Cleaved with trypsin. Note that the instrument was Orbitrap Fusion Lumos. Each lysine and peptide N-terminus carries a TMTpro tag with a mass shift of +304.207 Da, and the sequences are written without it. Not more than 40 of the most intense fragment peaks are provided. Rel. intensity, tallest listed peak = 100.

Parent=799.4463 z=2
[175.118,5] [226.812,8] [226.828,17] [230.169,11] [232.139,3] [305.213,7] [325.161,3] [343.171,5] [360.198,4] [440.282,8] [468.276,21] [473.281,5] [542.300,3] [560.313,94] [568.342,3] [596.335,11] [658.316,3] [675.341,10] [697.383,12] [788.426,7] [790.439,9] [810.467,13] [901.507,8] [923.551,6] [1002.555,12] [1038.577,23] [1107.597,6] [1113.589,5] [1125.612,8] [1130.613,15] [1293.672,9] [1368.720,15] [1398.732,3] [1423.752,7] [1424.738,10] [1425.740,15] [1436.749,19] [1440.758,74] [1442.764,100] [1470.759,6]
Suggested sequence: YQTLLDSIQGR
Confidence: 99%
Molecular formula: C64[13C]7H117N17[15N]2O22; Explained intensity: 51%; Bonds covered: 10 of 10; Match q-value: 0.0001; Order taken from the database: none
Annotated peaks:
[175.118,5](y1) [226.812,8](?) [226.828,17](?) [230.169,11](?) [232.139,3](y2) [305.213,7](cleaved tag) [325.161,3](?) [343.171,5](y3-NH3) [360.198,4](y3) [440.282,8](a1) [468.276,21](b1) [473.281,5](y4) [542.300,3](y5-H2O) [560.313,94](y5) [568.342,3](a2) [596.335,11](b2) [658.316,3](y6-NH3) [675.341,10](y6) [697.383,12](b3) [788.426,7](y7) [790.439,9](parent-H2O 2+) [810.467,13](b4) [901.507,8](y8) [923.551,6](b5) [1002.555,12](y9) [1038.577,23](b6) [1107.597,6](b7-H2O) [1113.589,5](y10-NH3) [1125.612,8](b7) [1130.613,15](y10) [1293.672,9](?) [1368.720,15](?) [1398.732,3](?) [1423.752,7](?) [1424.738,10](?) [1425.740,15](?) [1436.749,19](?) [1440.758,74](?) [1442.764,100](?) [1470.759,6](?)